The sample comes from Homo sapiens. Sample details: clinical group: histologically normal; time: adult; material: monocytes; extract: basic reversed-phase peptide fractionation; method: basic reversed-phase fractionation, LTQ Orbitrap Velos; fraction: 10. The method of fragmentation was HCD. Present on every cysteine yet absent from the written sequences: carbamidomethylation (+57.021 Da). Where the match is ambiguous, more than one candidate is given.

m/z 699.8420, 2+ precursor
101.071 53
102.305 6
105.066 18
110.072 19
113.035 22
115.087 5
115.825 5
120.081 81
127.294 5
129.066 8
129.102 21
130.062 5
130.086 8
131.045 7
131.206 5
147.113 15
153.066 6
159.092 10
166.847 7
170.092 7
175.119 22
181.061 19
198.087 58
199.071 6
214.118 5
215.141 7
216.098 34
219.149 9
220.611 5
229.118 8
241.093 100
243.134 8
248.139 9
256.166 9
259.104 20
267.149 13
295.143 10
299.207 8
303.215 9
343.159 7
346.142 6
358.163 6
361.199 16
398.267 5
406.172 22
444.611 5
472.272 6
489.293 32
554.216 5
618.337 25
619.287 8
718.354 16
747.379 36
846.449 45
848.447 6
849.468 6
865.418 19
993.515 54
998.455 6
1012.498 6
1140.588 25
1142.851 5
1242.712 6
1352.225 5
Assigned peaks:
- 147.113: y1
- 303.215: y2
- 489.293: y3
- 618.337: y4
- 747.379: y5
- 846.449: y6
- 993.515: y7
- 1140.588: y8
- 131.045: b1
- 259.104: b2
- 406.172: b3
- 129.102: y1-H2O
- 130.086: y1-NH3
- 472.272: y3-NH3
- 241.093: b2-H2O
- 229.118: internal-VE
- 267.149: internal-FF-CO
- 295.143: internal-FF
- 358.163: internal-VEE
- 101.071: Imm-Q
- 120.081: Imm-F
- 159.092: Imm-W
Suggested sequence: [Carbamyl]-SQFFVEEWRK, firm, 99%
PTMs: carbamylation on the N-terminus; Calculated monoisotopic mass: 1397.6728 Da; Error: -2.4 ppm; Matched intensity: 58%; Bond coverage: 9 of 9; Protein: Ubiquitin carboxyl-terminal hydrolase 48 (USP48, Q86UV5); Observed mass: 1397.669 Da; Residues the ladder does not order: none